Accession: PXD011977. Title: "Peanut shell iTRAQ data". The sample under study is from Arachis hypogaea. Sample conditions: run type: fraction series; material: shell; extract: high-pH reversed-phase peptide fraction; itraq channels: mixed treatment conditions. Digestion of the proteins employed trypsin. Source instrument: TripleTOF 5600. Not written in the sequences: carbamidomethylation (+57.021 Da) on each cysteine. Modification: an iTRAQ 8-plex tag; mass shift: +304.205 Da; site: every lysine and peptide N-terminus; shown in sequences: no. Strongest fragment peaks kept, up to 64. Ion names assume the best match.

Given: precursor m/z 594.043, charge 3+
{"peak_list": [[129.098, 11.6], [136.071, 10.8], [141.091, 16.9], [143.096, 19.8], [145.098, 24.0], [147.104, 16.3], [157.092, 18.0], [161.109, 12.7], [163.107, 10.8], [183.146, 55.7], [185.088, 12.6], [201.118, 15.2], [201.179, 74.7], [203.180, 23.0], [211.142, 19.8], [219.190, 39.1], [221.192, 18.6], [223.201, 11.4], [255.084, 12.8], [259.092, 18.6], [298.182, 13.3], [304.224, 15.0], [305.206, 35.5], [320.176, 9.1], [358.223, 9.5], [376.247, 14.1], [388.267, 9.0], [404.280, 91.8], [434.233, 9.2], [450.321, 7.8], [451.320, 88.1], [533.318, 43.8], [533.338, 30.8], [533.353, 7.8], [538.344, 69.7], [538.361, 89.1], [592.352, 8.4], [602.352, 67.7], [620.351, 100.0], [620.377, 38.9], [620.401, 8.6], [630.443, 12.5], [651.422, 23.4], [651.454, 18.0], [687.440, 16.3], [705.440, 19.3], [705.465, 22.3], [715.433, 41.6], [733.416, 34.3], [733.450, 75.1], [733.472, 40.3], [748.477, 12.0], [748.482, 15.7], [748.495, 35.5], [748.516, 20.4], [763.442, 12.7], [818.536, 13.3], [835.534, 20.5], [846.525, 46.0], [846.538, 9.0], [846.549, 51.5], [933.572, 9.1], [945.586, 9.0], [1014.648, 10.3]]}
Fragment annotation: 404.280 b1, 451.320 y1, 533.318 b2, 538.344 y2, 592.352 a3, 602.352 b3-18, 620.351 b3, 651.422 y3, 705.440 a4, 715.433 b4-18, 733.450 b4, 748.482 y4, 835.534 y5, 846.525 b5, 945.586 b6
Best match: VESLLVSPISK [firm, 99%]
Modified residues: only the fixed ones
Calculated mass: 1779.0967 Da
Cleavages seen: 10 of 10
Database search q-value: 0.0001
Precursor neutral mass: 1779.107 Da
Stretches of unproven order: none